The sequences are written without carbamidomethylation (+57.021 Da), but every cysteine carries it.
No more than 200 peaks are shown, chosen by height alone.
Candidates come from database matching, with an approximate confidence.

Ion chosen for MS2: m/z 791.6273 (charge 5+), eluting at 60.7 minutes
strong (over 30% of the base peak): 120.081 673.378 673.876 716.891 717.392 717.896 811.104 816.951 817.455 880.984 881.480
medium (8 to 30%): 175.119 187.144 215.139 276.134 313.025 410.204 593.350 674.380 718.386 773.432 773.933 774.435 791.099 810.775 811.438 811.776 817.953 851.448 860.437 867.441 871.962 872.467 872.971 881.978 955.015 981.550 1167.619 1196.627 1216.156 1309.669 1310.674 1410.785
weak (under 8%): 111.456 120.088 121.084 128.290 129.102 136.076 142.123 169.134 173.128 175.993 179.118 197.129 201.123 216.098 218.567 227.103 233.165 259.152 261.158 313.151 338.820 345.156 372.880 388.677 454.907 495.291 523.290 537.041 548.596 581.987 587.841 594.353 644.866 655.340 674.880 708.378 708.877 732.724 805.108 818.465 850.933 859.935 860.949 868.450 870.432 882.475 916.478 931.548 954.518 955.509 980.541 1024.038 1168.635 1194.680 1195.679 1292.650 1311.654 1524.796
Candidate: SLQM(ox)HSLRLLSQNPPSQIFQSLSGNSRPLQPLAHR
Estimated confidence: 0.90
PTMs: oxidation on M4
Precursor error: +4.9 ppm
Explained intensity: 71%
Backbone bonds with an ion: 14 of 34
Taxon: Homo sapiens
Observed mass: 3953.100 Da
Order taken from the database: S1-L2, Q3-L10, S11-N13, P14-I18, S26-R27, P28-Q30, P31-H34
Peak assignments: 120.081 = F immonium; 121.084 = F immonium iso1; 173.128 = a2; 175.119 = y1; 201.123 = b2; 216.098 = SQ internal; 233.165 = IF-CO internal; 261.158 = IF internal; 276.134 = FQ internal; 313.151 = PSQ internal; 410.204 = PPSQ internal; 523.290 = PPSQI internal; 587.841 = y10²⁺; 593.350 = y5; 594.353 = y5 iso1; 644.866 = y11²⁺; 673.378 = y12²⁺; 673.876 = y12²⁺ iso1; 674.380 = y12²⁺ iso2; 674.880 = y12²⁺ iso3; 708.378 = y13-NH3²⁺; 708.877 = y13-NH3²⁺ iso1; 716.891 = y13²⁺; 717.392 = y13²⁺ iso1; 717.896 = y13²⁺ iso2; 773.432 = y14²⁺; 773.933 = y14²⁺ iso1; 774.435 = y14²⁺ iso2; 810.775 = y22³⁺; 811.104 = y22³⁺ iso1; 811.438 = y22³⁺ iso2; 811.776 = y22³⁺ iso3; 816.951 = y15²⁺; 817.455 = y15²⁺ iso1; 817.953 = y15²⁺ iso2; 851.448 = b15-NH3²⁺; 871.962 = y16-H2O²⁺; 872.467 = y16-NH3²⁺; 872.971 = y16-NH3²⁺ iso1; 880.984 = y16²⁺; 881.480 = y16²⁺ iso1; 881.978 = y16²⁺ iso2; 882.475 = y16²⁺ iso3; 931.548 = y8; 954.518 = y17²⁺; 1024.038 = b18²⁺; 1195.679 = b10; 1524.796 = b13

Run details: Sample organism: Homo sapiens. MS2 fragmentation method: HCD.